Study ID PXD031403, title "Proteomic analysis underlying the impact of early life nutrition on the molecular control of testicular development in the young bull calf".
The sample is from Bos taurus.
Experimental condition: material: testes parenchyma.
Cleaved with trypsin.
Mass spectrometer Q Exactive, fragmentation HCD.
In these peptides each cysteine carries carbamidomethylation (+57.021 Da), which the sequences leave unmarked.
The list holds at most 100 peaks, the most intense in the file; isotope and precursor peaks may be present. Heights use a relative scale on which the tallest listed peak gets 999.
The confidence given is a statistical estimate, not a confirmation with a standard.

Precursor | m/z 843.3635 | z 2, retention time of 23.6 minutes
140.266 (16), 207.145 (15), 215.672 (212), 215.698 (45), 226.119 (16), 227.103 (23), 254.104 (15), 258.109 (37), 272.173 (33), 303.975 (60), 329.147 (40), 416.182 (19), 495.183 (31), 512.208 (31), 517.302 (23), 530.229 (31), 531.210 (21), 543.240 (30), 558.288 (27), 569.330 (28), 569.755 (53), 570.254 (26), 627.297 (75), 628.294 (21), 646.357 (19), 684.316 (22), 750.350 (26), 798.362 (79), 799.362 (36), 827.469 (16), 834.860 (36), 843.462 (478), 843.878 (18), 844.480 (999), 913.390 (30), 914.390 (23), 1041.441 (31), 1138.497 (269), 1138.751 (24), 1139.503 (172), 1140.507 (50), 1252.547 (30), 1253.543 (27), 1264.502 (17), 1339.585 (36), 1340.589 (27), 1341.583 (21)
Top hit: unassigned
Measured neutral mass: 1684.712 Da